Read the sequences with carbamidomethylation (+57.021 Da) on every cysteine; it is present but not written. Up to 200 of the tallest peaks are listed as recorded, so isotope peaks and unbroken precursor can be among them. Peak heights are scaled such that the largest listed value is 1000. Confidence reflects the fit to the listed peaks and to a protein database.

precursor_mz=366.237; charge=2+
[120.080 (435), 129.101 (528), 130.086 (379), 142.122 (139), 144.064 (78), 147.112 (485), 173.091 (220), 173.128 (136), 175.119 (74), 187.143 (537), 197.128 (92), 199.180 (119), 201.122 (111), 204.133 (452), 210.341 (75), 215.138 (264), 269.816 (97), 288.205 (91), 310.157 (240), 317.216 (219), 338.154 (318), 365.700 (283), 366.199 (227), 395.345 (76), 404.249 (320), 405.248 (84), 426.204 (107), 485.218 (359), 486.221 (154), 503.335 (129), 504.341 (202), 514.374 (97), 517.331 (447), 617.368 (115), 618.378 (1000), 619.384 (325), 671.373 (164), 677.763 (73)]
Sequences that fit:
1. ITLSLGK (80%)
2. LTLSLGK (20%)
Neutral mass: 730.459 Da
Annotated peaks (best match): 129.101 is y1-H2O, 130.086 is y1-NH3, 147.112 is y1, 173.128 is LS-CO internal, 187.143 is a2, 197.128 is b2-H2O, 201.122 is LS internal, 204.133 is y2, 215.138 is b2, 317.216 is y3, 404.249 is y4, 517.331 is y5, 618.378 is y6, 619.384 is y6 iso1

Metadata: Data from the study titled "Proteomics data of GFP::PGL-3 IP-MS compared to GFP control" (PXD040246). The sample originates from Caenorhabditis elegans. Experimental condition: material: embryos; treatment: heat stress (26 °C); extract: GFP-Trap immunoprecipitation. The protein sample was treated with trypsin for digestion. Precursors were fragmented using HCD; instrument: Orbitrap Exploris 480.